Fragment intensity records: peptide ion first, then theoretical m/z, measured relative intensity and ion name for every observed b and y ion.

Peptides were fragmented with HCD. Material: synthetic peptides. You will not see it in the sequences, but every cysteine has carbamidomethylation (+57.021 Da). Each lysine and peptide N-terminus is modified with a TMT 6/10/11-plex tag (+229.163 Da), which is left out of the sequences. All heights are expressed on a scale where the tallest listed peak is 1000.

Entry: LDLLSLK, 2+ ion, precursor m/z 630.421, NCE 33
mz=343.254 int=390 = b1, mz=376.276 int=430 = y1, mz=458.281 int=1000 = b2, mz=489.360 int=200 = y2, mz=571.365 int=390 = b3, mz=576.392 int=590 = y3, mz=684.449 int=390 = b4, mz=689.476 int=380 = y4
mz=771.481 int=190 = b5, mz=802.560 int=610 = y5, mz=884.565 int=140 = b6, mz=917.587 int=370 = y6

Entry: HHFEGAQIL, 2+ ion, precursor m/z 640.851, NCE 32
mz=132.102 int=30 = y1, mz=245.186 int=40 = y2, mz=367.229 int=90 = b1, mz=390.703 int=100 = b4^2, mz=419.214 int=220 = b5^2, mz=454.732 int=430 = b6^2, mz=504.288 int=110 = b2, mz=518.762 int=1000 = b7^2
mz=575.304 int=90 = b8^2, mz=651.356 int=60 = b3, mz=780.399 int=60 = b4, mz=837.421 int=30 = b5, mz=908.458 int=150 = b6, mz=1036.516 int=120 = b7

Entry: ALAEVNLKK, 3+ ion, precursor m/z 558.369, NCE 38
mz=301.207 int=1000 = b1, mz=367.270 int=170 = y2^2, mz=376.276 int=740 = y1, mz=414.291 int=500 = b2, mz=423.812 int=220 = y3^2, mz=480.834 int=270 = y4^2, mz=485.328 int=320 = b3, mz=530.368 int=520 = y5^2
mz=594.889 int=180 = y6^2, mz=614.371 int=470 = b4, mz=630.408 int=370 = y7^2, mz=649.416 int=200 = b8^2, mz=686.950 int=420 = y8^2, mz=713.440 int=160 = b5, mz=733.534 int=120 = y2, mz=827.482 int=140 = b6
mz=846.618 int=50 = y3, mz=940.567 int=60 = b7, mz=960.661 int=110 = y4, mz=1059.729 int=50 = y5, mz=1188.772 int=30 = y6, mz=1259.809 int=20 = y7

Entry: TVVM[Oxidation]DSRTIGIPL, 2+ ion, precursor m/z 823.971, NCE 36
mz=229.155 int=1000 = y2, mz=331.218 int=400 = b1, mz=342.239 int=10 = y3, mz=430.286 int=320 = b2, mz=486.280 int=20 = y9^2, mz=517.779 int=30 = b7^2, mz=529.355 int=180 = b3, mz=559.797 int=40 = y10^2
mz=568.303 int=20 = b8^2, mz=624.845 int=20 = b9^2, mz=653.355 int=120 = b10^2, mz=676.390 int=20 = b4, mz=709.897 int=110 = b11^2, mz=758.424 int=10 = b12^2, mz=769.493 int=30 = y7, mz=791.417 int=110 = b5
mz=856.525 int=470 = y8, mz=971.552 int=40 = y9, mz=1118.587 int=20 = y10, mz=1217.656 int=10 = y11, mz=1305.703 int=10 = b10, mz=1418.787 int=10 = b11

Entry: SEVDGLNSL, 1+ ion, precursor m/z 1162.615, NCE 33
mz=317.202 int=120 = b1, mz=446.245 int=480 = b2, mz=545.313 int=270 = b3, mz=660.340 int=1000 = b4, mz=717.362 int=430 = b5, mz=830.446 int=310 = b6, mz=944.489 int=250 = b7, mz=1031.521 int=100 = b8

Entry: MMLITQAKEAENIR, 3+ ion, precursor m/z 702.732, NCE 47
mz=175.119 int=760 = y1, mz=288.203 int=120 = y2, mz=361.211 int=1000 = b1, mz=402.246 int=260 = y3, mz=492.251 int=900 = b2, mz=531.289 int=40 = y4, mz=544.817 int=10 = y7^2, mz=580.335 int=10 = y8^2
mz=602.326 int=230 = y5, mz=605.335 int=610 = b3, mz=688.414 int=20 = b8^2, mz=694.888 int=20 = y10^2, mz=718.419 int=200 = b4, mz=731.368 int=60 = y6, mz=751.430 int=10 = y11^2, mz=752.935 int=20 = b9^2
mz=788.454 int=20 = b10^2, mz=819.467 int=60 = b5, mz=873.493 int=20 = y13^2, mz=947.526 int=30 = b6, mz=1018.563 int=30 = b7, mz=1088.626 int=10 = y7, mz=1159.663 int=20 = y8, mz=1287.722 int=10 = y9
mz=1388.770 int=20 = y10, mz=1501.854 int=10 = y11

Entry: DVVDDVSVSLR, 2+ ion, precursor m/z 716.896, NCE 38
mz=175.119 int=790 = y1, mz=288.203 int=110 = y2, mz=345.197 int=1000 = b1, mz=375.235 int=130 = y3, mz=444.266 int=430 = b2, mz=474.303 int=60 = y4, mz=543.334 int=260 = b3, mz=561.336 int=100 = y5
mz=658.361 int=400 = b4, mz=660.404 int=810 = y6, mz=773.388 int=820 = b5, mz=775.431 int=420 = y7, mz=872.456 int=190 = b6, mz=890.458 int=120 = y8, mz=959.488 int=190 = b7, mz=989.526 int=120 = y9
mz=1058.557 int=30 = b8, mz=1088.595 int=180 = y10, mz=1145.589 int=30 = b9

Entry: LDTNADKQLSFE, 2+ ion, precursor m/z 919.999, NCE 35
mz=148.060 int=36 = y1, mz=295.129 int=54 = y2, mz=343.254 int=339 = b1, mz=458.281 int=893 = b2, mz=559.329 int=125 = b3, mz=608.851 int=286 = b7^2, mz=672.880 int=1000 = b8^2, mz=673.372 int=589 = b4
mz=729.422 int=536 = b9^2, mz=744.409 int=125 = b5, mz=772.938 int=500 = b10^2, mz=846.472 int=179 = b11^2, mz=859.436 int=714 = b6, mz=980.561 int=411 = y6, mz=1095.588 int=71 = y7, mz=1166.625 int=54 = y8
mz=1216.694 int=18 = b7, mz=1280.668 int=54 = y9, mz=1381.716 int=89 = y10, mz=1496.743 int=54 = y11

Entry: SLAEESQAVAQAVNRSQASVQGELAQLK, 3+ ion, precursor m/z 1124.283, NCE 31
mz=317.202 int=328 = b1, mz=376.276 int=1000 = y1, mz=430.286 int=388 = b2, mz=489.360 int=537 = y2, mz=501.323 int=388 = b3, mz=617.418 int=433 = y3, mz=630.366 int=463 = b4, mz=688.456 int=358 = y4
mz=759.409 int=522 = b5, mz=801.540 int=388 = y5, mz=846.441 int=179 = b6, mz=892.479 int=224 = b15^2, mz=929.521 int=299 = y15^2, mz=974.499 int=269 = b7, mz=979.055 int=119 = y16^2, mz=1000.024 int=209 = b17^2
mz=1014.574 int=209 = y17^2, mz=1035.542 int=418 = b18^2, mz=1045.536 int=418 = b8, mz=1078.603 int=284 = y18^2, mz=1079.058 int=388 = b19^2, mz=1114.121 int=448 = y19^2, mz=1128.593 int=269 = b20^2, mz=1144.605 int=478 = b9
mz=1192.622 int=388 = b21^2, mz=1199.174 int=328 = y21^2, mz=1263.203 int=164 = y22^2, mz=1285.654 int=373 = b23^2, mz=1301.763 int=269 = y10, mz=1306.719 int=448 = y23^2, mz=1342.196 int=299 = b24^2, mz=1343.700 int=358 = b11
mz=1371.241 int=343 = y24^2, mz=1372.800 int=284 = y11, mz=1377.715 int=403 = b25^2, mz=1414.738 int=104 = b12, mz=1435.762 int=194 = y25^2, mz=1471.281 int=284 = y26^2, mz=1498.286 int=164 = b27^2

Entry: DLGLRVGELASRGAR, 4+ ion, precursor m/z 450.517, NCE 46
mz=175.119 int=560 = y1, mz=230.143 int=30 = y4^2, mz=246.156 int=80 = y2, mz=273.659 int=50 = y5^2, mz=303.178 int=450 = y3, mz=309.178 int=70 = y6^2, mz=345.197 int=1000 = b1, mz=365.720 int=370 = y7^2
mz=391.227 int=10 = y11^3, mz=392.748 int=220 = b5^2, mz=428.921 int=20 = y12^3, mz=447.928 int=40 = y13^3, mz=458.281 int=360 = b2, mz=458.752 int=420 = y9^2, mz=470.793 int=230 = b7^2, mz=485.623 int=240 = y14^3
mz=499.630 int=20 = b12^3, mz=508.286 int=300 = y10^2, mz=515.303 int=950 = b3, mz=518.637 int=10 = b13^3, mz=535.314 int=740 = b8^2, mz=542.316 int=20 = b14^3, mz=546.311 int=20 = y5, mz=591.856 int=60 = b9^2
mz=617.348 int=30 = y6, mz=627.374 int=80 = b10^2, mz=628.387 int=160 = b4, mz=670.890 int=10 = b11^2, mz=671.389 int=30 = y13^2, mz=730.432 int=10 = y7, mz=859.474 int=50 = y8, mz=916.496 int=30 = y9
mz=1069.620 int=10 = b8

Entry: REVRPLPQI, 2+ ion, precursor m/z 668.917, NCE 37
mz=132.102 int=40 = y1, mz=260.160 int=100 = y2, mz=357.213 int=1000 = y3, mz=385.745 int=110 = b4^2, mz=386.271 int=340 = b1, mz=434.272 int=50 = b5^2, mz=470.297 int=80 = y4, mz=490.814 int=270 = b6^2
mz=515.314 int=170 = b2, mz=539.340 int=190 = b7^2, mz=567.350 int=160 = y5, mz=603.369 int=340 = b8^2, mz=770.483 int=190 = b4, mz=822.520 int=330 = y7, mz=951.562 int=260 = y8